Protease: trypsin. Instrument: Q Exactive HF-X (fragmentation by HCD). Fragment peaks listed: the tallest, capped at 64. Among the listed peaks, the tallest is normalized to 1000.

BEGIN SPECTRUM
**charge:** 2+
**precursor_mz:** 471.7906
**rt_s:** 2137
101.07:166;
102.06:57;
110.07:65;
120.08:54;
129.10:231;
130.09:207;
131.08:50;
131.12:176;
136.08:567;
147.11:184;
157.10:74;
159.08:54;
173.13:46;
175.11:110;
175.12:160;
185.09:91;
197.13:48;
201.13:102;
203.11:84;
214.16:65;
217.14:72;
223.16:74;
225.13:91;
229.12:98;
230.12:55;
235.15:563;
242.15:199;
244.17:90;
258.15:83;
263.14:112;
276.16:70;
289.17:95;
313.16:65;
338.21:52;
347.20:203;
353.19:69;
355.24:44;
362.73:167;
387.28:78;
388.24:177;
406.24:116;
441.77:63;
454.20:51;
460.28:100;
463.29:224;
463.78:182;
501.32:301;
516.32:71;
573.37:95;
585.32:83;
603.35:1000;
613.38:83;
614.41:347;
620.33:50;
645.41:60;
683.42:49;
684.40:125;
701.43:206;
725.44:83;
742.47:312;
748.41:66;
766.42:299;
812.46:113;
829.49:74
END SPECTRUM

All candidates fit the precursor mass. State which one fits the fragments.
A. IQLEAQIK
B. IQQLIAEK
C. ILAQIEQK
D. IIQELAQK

B, i.e. IQQLIAEK.

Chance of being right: 0.99
Fragment assignments: immonium Q (101.07) | immonium E (102.06) | y1-H2O (129.10) | y1-NH3 (130.09) | y1 (147.11) | a2 (214.16) | b2-NH3 (225.13) | b2 (242.15) | y2-H2O (258.15) | y2 (276.16) | y3 (347.20) | b3-NH3 (353.19) | internal QLI (355.24) | y7-H2O^2 (406.24) | y4 (460.28) | y5 (573.37) | y6-H2O (683.42) | y6-NH3 (684.40) | y6 (701.43) | y7-NH3 (812.46) | y7 (829.49)